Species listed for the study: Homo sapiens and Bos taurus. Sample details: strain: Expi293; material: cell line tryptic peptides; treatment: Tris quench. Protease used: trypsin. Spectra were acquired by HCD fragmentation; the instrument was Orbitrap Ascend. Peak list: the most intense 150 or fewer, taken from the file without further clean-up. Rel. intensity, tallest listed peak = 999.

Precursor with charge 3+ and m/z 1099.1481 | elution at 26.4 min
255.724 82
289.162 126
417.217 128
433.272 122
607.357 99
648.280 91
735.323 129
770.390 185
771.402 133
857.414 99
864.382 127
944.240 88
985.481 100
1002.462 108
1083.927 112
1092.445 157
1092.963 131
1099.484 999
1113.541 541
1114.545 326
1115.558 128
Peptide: (+304.21)-QSSYSQQPYNNQGQQQNM(+15.99)ESSGSQGGR
Estimated confidence: fairly high
Alternatives: none in contention
Mods: a TMTpro tag on the N-terminus and oxidation on M18
Chemical formula: C125[13C]7H204N42[15N]2O53S
Intensity explained: 47%
Bond coverage: 9 of 26
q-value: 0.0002
Protein: TATA-binding protein-associated factor 2N (TAF15, Q92804)
Taxon: Homo sapiens
Measured neutral mass: 3294.422 Da
Residues whose order the peaks leave open: S2-Y4, P8-M18, S20-S23, G25-R27
Ion assignments: 289.162 is y3, 417.217 is y4, 433.272 is b1, 735.323 is y8, 770.390 is b4, 857.414 is b5, 864.382 is y9, 985.481 is b6, 1113.541 is b7, 1114.545 is b7+i